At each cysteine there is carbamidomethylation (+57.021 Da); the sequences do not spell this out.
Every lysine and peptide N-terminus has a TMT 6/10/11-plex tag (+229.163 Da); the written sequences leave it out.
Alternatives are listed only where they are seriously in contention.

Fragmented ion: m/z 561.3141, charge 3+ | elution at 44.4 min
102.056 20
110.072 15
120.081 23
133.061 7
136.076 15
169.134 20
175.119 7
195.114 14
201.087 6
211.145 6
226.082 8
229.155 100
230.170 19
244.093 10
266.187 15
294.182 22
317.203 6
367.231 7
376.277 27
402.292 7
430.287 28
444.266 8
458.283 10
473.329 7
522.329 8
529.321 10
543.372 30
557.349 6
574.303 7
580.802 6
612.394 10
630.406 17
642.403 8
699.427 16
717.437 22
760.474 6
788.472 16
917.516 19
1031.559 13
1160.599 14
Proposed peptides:
#1 SLLSSAENEPPVPL: confident
Chemical formula: C72[13C]4H125N16[15N]O25
Precursor error: +4.0 ppm
Bond coverage: 10 of 13
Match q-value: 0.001
Cleavage: one end was not made by the enzyme
Fragment ions: 229.155 is y2 | 522.329 is y5 | 317.203 is b1 | 430.287 is b2 | 543.372 is b3 | 630.406 is b4 | 717.437 is b5 | 788.472 is b6 | 917.516 is b7 | 1031.559 is b8 | 1160.599 is b9 | 211.145 is y2-18 | 612.394 is b4-18 | 699.427 is b5-18 | 402.292 is a2 | 760.474 is a6 | 195.114 is int PP | 201.087 is int AE | 226.082 is int EN-18 | 244.093 is int EN | 294.182 is int PPV | 102.056 is immonium E | 230.170 is tag ion

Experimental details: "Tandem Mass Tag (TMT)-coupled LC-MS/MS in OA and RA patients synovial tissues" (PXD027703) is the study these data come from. The sample comes from Homo sapiens. Sample conditions: run type: fraction series; material: synovial tissue; mixed groups: rheumatoid arthritis pools and osteoarthritis pools; extract: high pH reversed-phase peptide fraction. Proteolysis was carried out with trypsin. The spectra come from Q Exactive, and fragmentation was by HCD.